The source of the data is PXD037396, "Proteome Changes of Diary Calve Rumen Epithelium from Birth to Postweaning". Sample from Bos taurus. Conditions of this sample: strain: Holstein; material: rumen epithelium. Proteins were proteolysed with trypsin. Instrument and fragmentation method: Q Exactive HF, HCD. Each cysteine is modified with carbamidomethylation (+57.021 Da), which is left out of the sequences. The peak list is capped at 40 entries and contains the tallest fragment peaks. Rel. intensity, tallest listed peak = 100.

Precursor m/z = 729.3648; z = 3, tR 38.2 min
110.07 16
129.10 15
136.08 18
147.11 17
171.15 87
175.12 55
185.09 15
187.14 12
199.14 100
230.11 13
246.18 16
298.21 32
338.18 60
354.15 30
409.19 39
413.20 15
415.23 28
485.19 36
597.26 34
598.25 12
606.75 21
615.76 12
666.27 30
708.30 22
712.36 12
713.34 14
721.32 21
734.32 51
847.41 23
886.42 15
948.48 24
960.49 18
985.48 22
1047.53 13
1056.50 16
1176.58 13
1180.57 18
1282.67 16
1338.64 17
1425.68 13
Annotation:
175.12 → y1
338.18 → y2
597.26 → y5
734.32 → y6
847.41 → y7
960.49 → y8
1180.57 → y10
1338.64 → y12
1425.68 → y13
713.34 → y13 2+
199.14 → b2
298.21 → b3
985.48 → y18-H2O 2+
171.15 → a2
110.07 → imm. H
136.08 → imm. Y
Interpretation: VVVVSYNSGTGYLIHGSDYR (prob. 0.99)
Modifications: none | Elemental formula: C98H148N26O31 | Monoisotopic mass: 2185.0804 Da | Matched intensity: 55% | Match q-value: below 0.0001 | From protein: Collagen alpha-5(VI) chain (COL6A5, A0A3Q1LXW3) | Position in protein: 1798-1817 | Residues whose order the peaks leave open: V4-N7, G9-T10, G11-Y12, G16-D18